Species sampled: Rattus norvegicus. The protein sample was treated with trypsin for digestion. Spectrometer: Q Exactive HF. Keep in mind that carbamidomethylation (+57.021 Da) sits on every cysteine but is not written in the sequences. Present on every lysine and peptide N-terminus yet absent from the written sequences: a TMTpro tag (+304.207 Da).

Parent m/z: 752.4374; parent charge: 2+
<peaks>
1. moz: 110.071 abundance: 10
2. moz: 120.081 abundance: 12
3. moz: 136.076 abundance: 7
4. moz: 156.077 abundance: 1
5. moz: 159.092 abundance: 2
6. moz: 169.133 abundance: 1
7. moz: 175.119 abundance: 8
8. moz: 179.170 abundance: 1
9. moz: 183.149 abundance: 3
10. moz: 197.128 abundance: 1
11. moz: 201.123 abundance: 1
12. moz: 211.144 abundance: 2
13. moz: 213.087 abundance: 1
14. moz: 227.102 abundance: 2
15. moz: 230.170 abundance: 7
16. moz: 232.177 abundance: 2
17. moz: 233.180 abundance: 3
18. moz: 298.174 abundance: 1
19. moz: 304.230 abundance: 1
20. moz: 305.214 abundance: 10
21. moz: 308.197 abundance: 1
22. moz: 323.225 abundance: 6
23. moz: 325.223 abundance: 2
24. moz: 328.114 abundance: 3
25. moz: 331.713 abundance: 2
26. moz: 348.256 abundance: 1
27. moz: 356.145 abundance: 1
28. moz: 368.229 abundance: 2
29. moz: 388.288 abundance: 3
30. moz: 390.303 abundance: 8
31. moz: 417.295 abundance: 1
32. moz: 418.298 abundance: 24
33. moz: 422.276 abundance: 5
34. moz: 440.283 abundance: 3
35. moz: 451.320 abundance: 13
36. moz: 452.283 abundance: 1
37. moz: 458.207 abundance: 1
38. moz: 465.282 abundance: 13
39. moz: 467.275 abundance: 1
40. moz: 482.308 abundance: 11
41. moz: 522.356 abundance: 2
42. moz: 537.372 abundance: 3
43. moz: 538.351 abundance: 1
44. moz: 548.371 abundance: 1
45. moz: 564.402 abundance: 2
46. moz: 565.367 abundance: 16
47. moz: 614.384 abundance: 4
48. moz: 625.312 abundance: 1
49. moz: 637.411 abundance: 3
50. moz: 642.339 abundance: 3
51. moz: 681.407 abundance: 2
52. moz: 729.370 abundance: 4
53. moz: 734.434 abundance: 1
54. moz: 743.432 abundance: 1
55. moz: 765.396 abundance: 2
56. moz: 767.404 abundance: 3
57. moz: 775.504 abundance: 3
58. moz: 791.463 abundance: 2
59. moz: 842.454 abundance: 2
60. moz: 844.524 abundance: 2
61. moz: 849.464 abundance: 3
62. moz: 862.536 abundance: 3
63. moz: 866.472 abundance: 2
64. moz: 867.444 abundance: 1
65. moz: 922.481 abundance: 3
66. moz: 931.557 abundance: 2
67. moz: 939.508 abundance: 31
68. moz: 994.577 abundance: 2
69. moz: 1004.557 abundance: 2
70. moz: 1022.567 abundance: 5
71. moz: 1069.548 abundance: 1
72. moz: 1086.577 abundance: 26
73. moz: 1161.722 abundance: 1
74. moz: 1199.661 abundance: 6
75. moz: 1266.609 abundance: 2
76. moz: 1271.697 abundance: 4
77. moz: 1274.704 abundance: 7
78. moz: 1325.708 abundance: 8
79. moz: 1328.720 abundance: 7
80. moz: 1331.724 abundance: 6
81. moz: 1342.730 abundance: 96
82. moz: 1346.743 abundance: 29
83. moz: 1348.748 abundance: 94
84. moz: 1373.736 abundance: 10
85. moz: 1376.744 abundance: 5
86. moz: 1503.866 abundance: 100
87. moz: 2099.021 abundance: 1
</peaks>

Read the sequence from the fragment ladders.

The uncharged mass of the precursor at m/z 752.4374 (2+) is 1502.860 Da.

y ions: C-terminus first, starting mass water plus a proton (19.018):
y1 175.119: +156.101 = R
y ion 482.308: +307.189 = residues left unassigned
y ion 642.339: +160.031 = C(+57.02)
y ion 729.370: +87.031 = S
y ion 842.454: +113.084 = L/I
y ion 939.508: +97.054 = P
y ion 1086.577: +147.069 = F
Remainder from the last y ion to MH+: 417.29 = L/I with the terminal +304.21

b ions in order from the N-terminus, measured from a proton (1.007):
b1 418.298: +417.291 = L/I with the terminal +304.21
b2 565.367: +147.069 = F
b4 775.504: +210.137 = a gap, perhaps L/I + P
b5 862.536: +87.032 = S
b6 1022.567: +160.031 = C(+57.02)

From these steps alone: LFPLSC{307.189}R. Each L may be isoleucine.

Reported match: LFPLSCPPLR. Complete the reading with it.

Gap 307.189 -> PPL (307.190)
Peptide mass: 1502.860 Da (calculated).

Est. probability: 0.99
Fragment assignments:
120.081,F immonium
175.119,y1
298.174,int. PLS
305.214,intact tag
308.197,int. PPL
368.229,y3-NH3
390.303,a1
418.298,b1
458.207,int. PLSC
465.282,y4-NH3
482.308,y4
537.372,a2
565.367,b2
625.312,y5-NH3
642.339,y5
729.370,y6
743.432,precursor-H2O++
775.504,b4
842.454,y7
844.524,b5-H2O
862.536,b5
922.481,y8-NH3
939.508,y8
994.577,a6
1004.557,b6-H2O
1022.567,b6
1069.548,y9-NH3
1086.577,y9
1503.866,precursor